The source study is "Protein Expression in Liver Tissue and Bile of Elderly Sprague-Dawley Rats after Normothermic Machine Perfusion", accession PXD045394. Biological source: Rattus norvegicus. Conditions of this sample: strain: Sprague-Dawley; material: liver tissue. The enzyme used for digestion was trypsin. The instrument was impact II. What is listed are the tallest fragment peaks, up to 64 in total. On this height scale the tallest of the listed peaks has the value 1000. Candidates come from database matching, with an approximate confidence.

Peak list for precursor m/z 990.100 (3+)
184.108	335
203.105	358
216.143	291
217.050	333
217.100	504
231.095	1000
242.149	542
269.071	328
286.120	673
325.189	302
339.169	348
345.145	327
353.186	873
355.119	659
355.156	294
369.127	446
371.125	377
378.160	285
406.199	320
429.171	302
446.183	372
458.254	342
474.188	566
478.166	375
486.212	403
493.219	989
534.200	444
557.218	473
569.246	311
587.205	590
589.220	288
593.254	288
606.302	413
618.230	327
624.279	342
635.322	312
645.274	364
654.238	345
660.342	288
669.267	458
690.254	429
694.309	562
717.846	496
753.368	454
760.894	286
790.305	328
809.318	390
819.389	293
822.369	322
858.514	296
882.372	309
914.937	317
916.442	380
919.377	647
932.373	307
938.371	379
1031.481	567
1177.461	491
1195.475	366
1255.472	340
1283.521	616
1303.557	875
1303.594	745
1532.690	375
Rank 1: TEFSTQEDEQLQTQGNTDYFLSSGDK
ID confidence: 99%
Intensity explained: 29%
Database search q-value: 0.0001
Source protein: Phytanoyl-CoA dioxygenase domain-containing protein 1 (Phyhd1, Q5BJP9)
Location: 51-76
Order not shown by the fragments: T1-E2, S4-Q6, E7-D8, E9-Q10, L11-Q12, T13-Q14, G15-T17, S23-K26
Peak assignments:
| m/z | ion |
|---|---|
| 203.105 | a2 |
| 231.095 | b2 |
| 378.160 | b3 |
| 406.199 | y4 |
| 493.219 | y5 |
| 606.302 | y6 |
| 694.309 | b6 |
| 753.368 | y7 |
| 822.369 | y15-NH3^2 |
| 916.442 | y8 |
| 938.371 | b8 |
| 1031.481 | y9 |
| 1177.461 | b10-H2O |
| 1195.475 | b10 |
| 1303.594 | y12 |
| 1532.690 | y14 |